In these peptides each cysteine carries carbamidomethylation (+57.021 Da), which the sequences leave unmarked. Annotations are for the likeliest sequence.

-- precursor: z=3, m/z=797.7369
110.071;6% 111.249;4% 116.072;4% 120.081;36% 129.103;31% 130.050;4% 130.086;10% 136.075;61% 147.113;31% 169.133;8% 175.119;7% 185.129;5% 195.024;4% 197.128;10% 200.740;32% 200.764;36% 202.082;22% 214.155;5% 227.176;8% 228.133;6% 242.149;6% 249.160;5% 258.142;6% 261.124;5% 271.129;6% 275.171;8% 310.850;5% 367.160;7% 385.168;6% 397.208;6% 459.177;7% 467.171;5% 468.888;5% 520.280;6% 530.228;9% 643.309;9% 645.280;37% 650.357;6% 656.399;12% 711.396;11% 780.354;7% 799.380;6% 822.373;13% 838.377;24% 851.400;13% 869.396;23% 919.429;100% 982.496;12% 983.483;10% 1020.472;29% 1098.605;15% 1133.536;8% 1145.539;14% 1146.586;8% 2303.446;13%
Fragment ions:
919.429  y8+
136.075  imm. Y
147.113  y1+
129.103  y1-H2O+
1020.472  y9+
869.396  b8+
202.082  int. NS
1145.539  b10+
822.373  y7+
851.400  b8-H2O+
982.496  b9+
130.086  y1-NH3+
643.309  int. PTMEAI
530.228  int. PTMEA
275.171  y2+
227.176  int. LI
780.354  b7-H2O+
228.133  int. VQ
258.142  y2-NH3+
520.280  b5-H2O+
185.129  int. AI
Best candidate: EPLPTMEAIYLITPCNSSVQK 0.90
Modifications: only the fixed ones
Molecular formula: C105H171N25O34S2
Theoretical neutral mass: 2390.1862 Da
Intensity explained: 53%
Bonds covered: 8 of 20
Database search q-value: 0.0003
Taxon: Apis mellifera
Measured neutral mass: 2390.189 Da
Order not shown by the fragments: E1-A8, C15-V19

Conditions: The sample was prepared from Apis mellifera. The enzyme used for digestion was trypsin. Data acquired on Q Exactive.